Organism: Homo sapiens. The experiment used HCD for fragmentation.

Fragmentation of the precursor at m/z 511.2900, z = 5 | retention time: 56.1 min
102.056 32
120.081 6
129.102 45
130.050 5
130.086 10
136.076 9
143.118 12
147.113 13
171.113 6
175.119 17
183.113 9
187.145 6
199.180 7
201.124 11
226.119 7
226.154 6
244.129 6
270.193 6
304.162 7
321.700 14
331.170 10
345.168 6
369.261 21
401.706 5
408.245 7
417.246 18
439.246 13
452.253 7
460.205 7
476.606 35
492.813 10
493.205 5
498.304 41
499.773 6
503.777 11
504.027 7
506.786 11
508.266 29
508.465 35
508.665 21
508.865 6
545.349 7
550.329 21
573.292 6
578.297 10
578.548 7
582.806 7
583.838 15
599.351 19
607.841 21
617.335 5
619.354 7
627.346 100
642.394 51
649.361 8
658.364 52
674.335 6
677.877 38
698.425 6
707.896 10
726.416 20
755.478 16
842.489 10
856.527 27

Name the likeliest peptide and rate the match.
GAQVRRLVEEVTDDKTLPKLER, 99%

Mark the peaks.
mz,ion
175.119,y1
304.162,y2
417.246,y3
642.394,y5
321.700,y5²⁺
755.478,y6
856.527,y7
492.813,y8²⁺
550.329,y9²⁺
607.841,y10²⁺
658.364,y11²⁺
439.246,y11³⁺
707.896,y12²⁺
619.354,b11²⁺
649.361,y11-H2O²⁺
369.261,int(RLV)
460.205,int(TDDK)
498.304,int(RLVE)
102.056,imm(E)